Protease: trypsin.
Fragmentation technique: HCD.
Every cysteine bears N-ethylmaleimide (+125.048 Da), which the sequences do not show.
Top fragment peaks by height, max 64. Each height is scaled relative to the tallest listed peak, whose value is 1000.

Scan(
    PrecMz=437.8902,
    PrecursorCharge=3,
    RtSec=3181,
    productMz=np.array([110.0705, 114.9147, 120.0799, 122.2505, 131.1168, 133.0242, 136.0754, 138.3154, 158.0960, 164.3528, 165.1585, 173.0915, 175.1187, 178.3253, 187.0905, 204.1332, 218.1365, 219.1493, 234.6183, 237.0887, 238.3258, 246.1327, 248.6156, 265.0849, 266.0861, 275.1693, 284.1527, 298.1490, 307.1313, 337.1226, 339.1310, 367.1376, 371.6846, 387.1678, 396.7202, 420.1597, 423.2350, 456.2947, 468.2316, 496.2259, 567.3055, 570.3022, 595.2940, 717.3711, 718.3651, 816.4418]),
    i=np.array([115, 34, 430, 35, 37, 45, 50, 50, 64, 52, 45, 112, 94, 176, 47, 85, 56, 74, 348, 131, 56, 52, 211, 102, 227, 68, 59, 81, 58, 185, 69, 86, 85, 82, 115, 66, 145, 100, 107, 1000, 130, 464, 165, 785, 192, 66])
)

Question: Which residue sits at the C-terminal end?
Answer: The residue is arginine (R).

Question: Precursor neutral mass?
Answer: 1310.649 Da, found by subtracting 1.00728 from the m/z and multiplying the difference by 3.

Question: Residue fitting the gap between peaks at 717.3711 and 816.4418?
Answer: The peaks are 99.0707 apart, matching valine (V) with residue mass 99.0684.

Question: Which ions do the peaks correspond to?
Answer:
110.07 imm. H
120.08 imm. F
175.12 y1
248.62 b4 2+
298.15 b5 2+
371.68 b6 2+
423.24 y3
468.23 a4
496.23 b4
570.30 y4
595.29 b5
717.37 y5
816.44 y6

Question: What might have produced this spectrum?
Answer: DRSHVFFTFR, 99%

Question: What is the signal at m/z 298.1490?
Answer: The ion b5 2+ gives the peak at m/z 298.1490; it corresponds to the first 5 residues (DRSHV), charge 2+.

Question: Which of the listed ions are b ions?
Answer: b4, b5 and b6.

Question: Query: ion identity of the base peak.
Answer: The peak at m/z 496.2259 is the ion b4, which here means the first 4 residues (DRSH), charge 1+.

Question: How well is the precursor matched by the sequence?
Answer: Theory gives m/z 437.8913; the error is then -2.5 ppm.